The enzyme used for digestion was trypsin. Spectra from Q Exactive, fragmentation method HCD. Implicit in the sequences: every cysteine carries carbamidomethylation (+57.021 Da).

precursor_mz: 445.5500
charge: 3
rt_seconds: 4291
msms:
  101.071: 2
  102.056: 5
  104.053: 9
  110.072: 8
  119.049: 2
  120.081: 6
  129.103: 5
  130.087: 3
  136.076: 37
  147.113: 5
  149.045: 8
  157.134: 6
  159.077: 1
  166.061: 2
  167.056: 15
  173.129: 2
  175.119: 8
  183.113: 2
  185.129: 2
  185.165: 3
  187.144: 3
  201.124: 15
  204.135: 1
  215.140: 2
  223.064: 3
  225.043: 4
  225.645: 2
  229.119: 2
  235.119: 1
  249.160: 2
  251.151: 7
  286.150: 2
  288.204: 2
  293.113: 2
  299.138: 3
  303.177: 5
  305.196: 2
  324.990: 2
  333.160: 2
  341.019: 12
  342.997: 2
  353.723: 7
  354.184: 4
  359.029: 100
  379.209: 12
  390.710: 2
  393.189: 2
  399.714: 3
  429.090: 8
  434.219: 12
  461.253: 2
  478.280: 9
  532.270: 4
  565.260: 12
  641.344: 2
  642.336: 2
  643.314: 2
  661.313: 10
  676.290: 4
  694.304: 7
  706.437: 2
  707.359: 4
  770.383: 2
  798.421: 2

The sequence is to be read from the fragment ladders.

The precursor ion (m/z 445.5500, charge 3+) has a neutral mass of 1333.628 Da.

y series, C-terminal residue first, counted from water plus a proton (19.018):
y1 175.119: +156.101 = R
y2 303.177: +128.058 = Q
y3 434.219: +131.042 = M
y4 565.260: +131.041 = M
y5 694.304: +129.044 = E
Between the last y ion and the whole peptide (MH+): 640.33 = a stretch that the mass alone does not identify

Here is the b series, read from the N-terminus and starting from a proton (1.007):
b2 251.151: +250.144 = maybe H + L/I; order not shown
b3 379.209: +128.058 = Q
b4 478.280: +99.071 = V
b5 641.344: +163.064 = Y
b6 770.383: +129.039 = E

Sequence with mass gaps: <250.144>QVYEMMQR.

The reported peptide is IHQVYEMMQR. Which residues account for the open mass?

IH weighs 250.143, for the gap of 250.144.
The whole peptide comes to 1333.627 Da, against 1333.628 measured.

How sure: 0.99
Ions assigned: immonium Y at 136.076, y3+ at 434.219, y4+ at 565.260, b3+ at 379.209, b4+ at 478.280, immonium M at 104.053, y1+ at 175.119, immonium H at 110.072, y5+ at 694.304, b2+ at 251.151, y2+ at 303.177, immonium E at 102.056, y5-H2O+ at 676.290, y2-NH3+ at 286.150, b6+ at 770.383, b5+ at 641.344, immonium Q at 101.071, b4-NH3+ at 461.253